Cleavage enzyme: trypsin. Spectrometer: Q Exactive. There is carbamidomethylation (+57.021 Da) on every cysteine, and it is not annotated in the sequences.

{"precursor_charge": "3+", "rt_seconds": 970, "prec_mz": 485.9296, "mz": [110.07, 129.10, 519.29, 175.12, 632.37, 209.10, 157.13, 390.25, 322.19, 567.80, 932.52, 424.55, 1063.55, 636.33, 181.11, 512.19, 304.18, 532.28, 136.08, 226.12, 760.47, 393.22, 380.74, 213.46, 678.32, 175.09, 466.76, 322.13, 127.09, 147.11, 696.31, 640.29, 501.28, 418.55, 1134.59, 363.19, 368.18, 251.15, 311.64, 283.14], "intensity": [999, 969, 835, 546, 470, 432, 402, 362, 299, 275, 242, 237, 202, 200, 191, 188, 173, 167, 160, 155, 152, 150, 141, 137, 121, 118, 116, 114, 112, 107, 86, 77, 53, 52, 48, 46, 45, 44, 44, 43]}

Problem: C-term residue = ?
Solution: That is arginine (R).

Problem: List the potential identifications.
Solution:
* AIHAMGDKIESKR - very high, 99%

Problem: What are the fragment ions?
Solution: 110.07 -> immonium H; 519.29 -> y4; 175.12 -> y1; 632.37 -> y5; 209.10 -> int HA; 157.13 -> a2; 390.25 -> y3; 322.19 -> b3; 567.80 -> y10++; 932.52 -> y8; 424.55 -> y11+++; 1063.55 -> y9; 636.33 -> y11++; 181.11 -> int HA-CO; 304.18 -> b3-H2O; 532.28 -> y9++; 760.47 -> y6; 393.22 -> b4; 380.74 -> y6++; 466.76 -> y8++; 696.31 -> b7; 501.28 -> y4-H2O; 1134.59 -> y10; 251.15 -> y4-H2O++